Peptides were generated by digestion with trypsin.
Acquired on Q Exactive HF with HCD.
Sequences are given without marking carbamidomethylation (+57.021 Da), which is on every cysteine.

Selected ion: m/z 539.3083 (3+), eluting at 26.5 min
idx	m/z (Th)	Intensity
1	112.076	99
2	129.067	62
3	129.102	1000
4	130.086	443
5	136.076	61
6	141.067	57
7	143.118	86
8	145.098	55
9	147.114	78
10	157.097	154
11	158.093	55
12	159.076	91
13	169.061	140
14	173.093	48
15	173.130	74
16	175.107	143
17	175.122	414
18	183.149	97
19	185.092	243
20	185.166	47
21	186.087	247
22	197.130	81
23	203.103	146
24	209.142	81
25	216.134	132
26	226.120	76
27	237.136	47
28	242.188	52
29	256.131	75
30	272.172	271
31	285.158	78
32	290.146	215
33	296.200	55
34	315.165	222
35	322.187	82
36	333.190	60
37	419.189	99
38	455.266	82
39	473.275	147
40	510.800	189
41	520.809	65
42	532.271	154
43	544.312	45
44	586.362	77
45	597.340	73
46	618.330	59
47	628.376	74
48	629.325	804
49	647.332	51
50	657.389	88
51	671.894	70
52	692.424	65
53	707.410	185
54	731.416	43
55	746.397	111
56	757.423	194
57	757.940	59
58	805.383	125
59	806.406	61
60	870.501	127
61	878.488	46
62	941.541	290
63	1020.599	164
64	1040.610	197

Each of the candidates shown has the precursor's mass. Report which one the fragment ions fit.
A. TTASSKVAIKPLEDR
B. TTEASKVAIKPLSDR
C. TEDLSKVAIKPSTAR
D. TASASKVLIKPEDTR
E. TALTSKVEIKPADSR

TTASSKVAIKPLEDR, labeled A.

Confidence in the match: 99%
Matched peaks:
* 141.067 = int AS-H2O
* 145.098 = int TA-CO
* 158.093 = y1-NH3
* 159.076 = int AS
* 173.093 = int TA
* 175.107 = a2
* 175.122 = y1
* 185.092 = b2-H2O
* 203.103 = b2
* 216.134 = int SK
* 242.188 = int IK
* 256.131 = b3-H2O
* 290.146 = y2
* 315.165 = y5++
* 419.189 = y3
* 520.809 = y9++
* 532.271 = y4
* 628.376 = y11++
* 629.325 = y5
* 671.894 = y12++
* 707.410 = y13++
* 746.397 = b8
* 757.423 = y6
* 757.940 = y14++
* 870.501 = y7
* 941.541 = y8
* 1040.610 = y9